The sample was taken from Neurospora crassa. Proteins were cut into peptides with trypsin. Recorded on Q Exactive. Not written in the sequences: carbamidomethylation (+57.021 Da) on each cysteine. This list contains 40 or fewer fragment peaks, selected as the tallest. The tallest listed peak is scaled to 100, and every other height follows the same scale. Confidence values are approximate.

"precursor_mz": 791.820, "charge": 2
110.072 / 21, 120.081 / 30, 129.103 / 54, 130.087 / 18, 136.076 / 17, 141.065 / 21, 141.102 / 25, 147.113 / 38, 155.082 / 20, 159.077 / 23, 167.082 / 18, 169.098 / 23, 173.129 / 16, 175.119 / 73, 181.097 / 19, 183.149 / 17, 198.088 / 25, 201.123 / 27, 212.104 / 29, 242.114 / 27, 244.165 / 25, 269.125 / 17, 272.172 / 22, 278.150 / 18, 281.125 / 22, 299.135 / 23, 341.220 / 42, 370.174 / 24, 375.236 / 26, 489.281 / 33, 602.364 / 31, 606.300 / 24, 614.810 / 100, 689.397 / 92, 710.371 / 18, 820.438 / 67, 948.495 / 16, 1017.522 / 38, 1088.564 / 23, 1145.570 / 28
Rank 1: TGT[Phospho]GAS[Phospho]QMSLNSLR, 0.80; T[Phospho]GTGAS[Phospho]QMSLNSLR, 0.15
The site of the modification is ambiguous.
Precursor neutral mass: 1581.625 Da
Fragment annotation, taking the likeliest candidate:
110.072 / 21 unassigned, 120.081 / 30 unassigned, 129.103 / 54 unassigned, 130.087 / 18 unassigned, 136.076 / 17 unassigned, 141.065 / 21 b(2)-H2O+, 141.102 / 25 unassigned, 147.113 / 38 unassigned, 155.082 / 20 unassigned, 159.077 / 23 b(2)+, 167.082 / 18 unassigned, 169.098 / 23 unassigned, 173.129 / 16 int(SL-CO), 175.119 / 73 y(1)+, 181.097 / 19 unassigned, 183.149 / 17 unassigned, 198.088 / 25 unassigned, 201.123 / 27 int(SL), 212.104 / 29 unassigned, 242.114 / 27 b(3)-H3PO4+, 244.165 / 25 unassigned, 269.125 / 17 unassigned, 272.172 / 22 unassigned, 278.150 / 18 unassigned, 281.125 / 22 unassigned, 299.135 / 23 b(4)-H3PO4+, 341.220 / 42 unassigned, 370.174 / 24 b(5)-H3PO4+, 375.236 / 26 y(3)+, 489.281 / 33 y(4)+, 602.364 / 31 y(5)+, 606.300 / 24 unassigned, 614.810 / 100 unassigned, 689.397 / 92 y(6)+, 710.371 / 18 unassigned, 820.438 / 67 y(7)+, 948.495 / 16 y(8)+, 1017.522 / 38 y(9)-H3PO4+, 1088.564 / 23 y(10)-H3PO4+, 1145.570 / 28 y(11)-H3PO4+